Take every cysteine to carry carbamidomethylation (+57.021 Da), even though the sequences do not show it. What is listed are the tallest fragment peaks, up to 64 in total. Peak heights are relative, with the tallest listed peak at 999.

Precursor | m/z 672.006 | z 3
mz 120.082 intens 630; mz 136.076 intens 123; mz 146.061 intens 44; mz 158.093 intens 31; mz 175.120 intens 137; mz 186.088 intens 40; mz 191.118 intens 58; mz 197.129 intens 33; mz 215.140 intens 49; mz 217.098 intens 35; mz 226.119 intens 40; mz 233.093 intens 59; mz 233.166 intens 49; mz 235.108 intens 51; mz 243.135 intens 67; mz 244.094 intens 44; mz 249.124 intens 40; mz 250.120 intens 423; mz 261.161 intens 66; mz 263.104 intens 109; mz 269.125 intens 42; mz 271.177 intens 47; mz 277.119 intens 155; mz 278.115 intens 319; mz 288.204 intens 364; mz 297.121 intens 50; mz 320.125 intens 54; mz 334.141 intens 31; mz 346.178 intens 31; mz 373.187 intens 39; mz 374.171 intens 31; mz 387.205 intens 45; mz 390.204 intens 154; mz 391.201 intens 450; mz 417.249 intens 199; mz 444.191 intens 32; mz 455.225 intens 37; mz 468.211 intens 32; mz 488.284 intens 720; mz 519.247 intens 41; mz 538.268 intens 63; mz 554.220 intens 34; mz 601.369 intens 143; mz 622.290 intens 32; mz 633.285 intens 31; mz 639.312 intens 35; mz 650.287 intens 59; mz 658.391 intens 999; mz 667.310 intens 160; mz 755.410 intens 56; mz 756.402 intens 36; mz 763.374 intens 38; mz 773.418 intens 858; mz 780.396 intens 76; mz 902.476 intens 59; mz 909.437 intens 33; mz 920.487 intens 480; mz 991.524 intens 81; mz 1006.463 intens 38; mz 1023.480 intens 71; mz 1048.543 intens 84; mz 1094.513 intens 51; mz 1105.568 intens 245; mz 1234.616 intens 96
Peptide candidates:
1. NYIFEIEGGAFDGLAELR 99%
Chemical formula: C92H136N22O29
Theoretical neutral mass: 2012.9844 Da
Matched intensity: 92%
Precursor neutral mass: 2012.996 Da
Matched peaks:
120.082  imm(F)
136.076  imm(Y)
158.093  y_1-NH3
175.120  y_1
186.088  internal-GGA
215.140  internal-EI-CO
233.166  internal-IF-CO
235.108  internal-FD-CO
243.135  internal-EI
244.094  internal-EGG
249.124  internal-FE-CO
250.120  a_2
261.161  internal-IF
263.104  internal-FD
271.177  y_2-NH3
277.119  internal-FE
278.115  b_2
288.204  y_2
320.125  internal-FDG
334.141  internal-AFD
373.187  b_3-H2O
374.171  b_3-NH3
390.204  internal-IFE
391.201  b_3
417.249  y_3
488.284  y_4
519.247  internal-FEIE
538.268  b_4
601.369  y_5
639.312  a_5
650.287  b_5-NH3
658.391  y_6
667.310  b_5
755.410  y_7-H2O
763.374  b_6-NH3
773.418  y_7
780.396  b_6
902.476  y_8-H2O
909.437  b_7
920.487  y_8
991.524  y_9
1006.463  b_9-NH3
1023.480  b_9
1048.543  y_10
1094.513  b_10
1105.568  y_11
1234.616  y_12

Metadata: Organism(s): Homo sapiens. The digest was prepared with trypsin. Fragment ions were generated by HCD.